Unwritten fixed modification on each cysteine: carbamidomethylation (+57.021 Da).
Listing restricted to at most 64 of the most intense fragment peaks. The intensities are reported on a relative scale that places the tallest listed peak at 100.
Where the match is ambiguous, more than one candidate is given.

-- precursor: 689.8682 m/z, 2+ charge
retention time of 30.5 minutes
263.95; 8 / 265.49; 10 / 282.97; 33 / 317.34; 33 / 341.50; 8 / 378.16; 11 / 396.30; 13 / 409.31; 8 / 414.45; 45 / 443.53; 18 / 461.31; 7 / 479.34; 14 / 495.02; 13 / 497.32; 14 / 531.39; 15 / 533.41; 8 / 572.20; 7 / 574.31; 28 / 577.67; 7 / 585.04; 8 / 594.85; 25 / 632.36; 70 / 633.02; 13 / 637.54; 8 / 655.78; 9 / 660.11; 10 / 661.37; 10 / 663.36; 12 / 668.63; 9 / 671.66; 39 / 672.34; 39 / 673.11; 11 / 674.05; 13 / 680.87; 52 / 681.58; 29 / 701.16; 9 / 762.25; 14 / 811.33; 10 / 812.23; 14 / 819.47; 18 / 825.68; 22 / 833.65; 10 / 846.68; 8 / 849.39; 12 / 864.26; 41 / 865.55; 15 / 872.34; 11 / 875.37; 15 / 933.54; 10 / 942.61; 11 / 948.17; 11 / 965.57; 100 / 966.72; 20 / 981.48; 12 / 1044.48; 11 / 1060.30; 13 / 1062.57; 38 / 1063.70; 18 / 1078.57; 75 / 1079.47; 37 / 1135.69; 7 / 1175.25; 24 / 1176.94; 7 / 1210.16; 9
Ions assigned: 317.34 y3, 396.30 b4-H2O, 414.45 b4, 497.32 b5-H2O, 531.39 y5, 572.20 b6, 632.36 y12^2, 680.87 parent-H2O^2, 864.26 y8, 965.57 y9, 966.72 y9 iso1, 1044.48 b10-H2O, 1062.57 b10, 1063.70 b10 iso1, 1078.57 y10, 1079.47 y10 iso1
Peptide matches:
1) DGKLTGFEVDLGK: near certain, 99%
Modified residues: none | Molecular formula: C61H99N15O21 | Mass error: +5.7 ppm | Intensity explained: 47% | Bond coverage: 7 of 12 | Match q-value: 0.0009

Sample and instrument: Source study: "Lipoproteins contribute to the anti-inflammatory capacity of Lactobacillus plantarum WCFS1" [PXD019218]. Species of origin: Lactiplantibacillus plantarum WCFS1. Conditions of this sample: strain: WCFS1; material: culture supernatant proteins; medium: chemically defined medium; extract: TCA precipitation, SDS-PAGE gel slices; genotype: lgt deletion mutant; fraction: gel slice 5. The proteins had been digested by trypsin. Spectra from LTQ Orbitrap, fragmentation method CID. The fragment scans are low resolution (about ±0.5 m/z).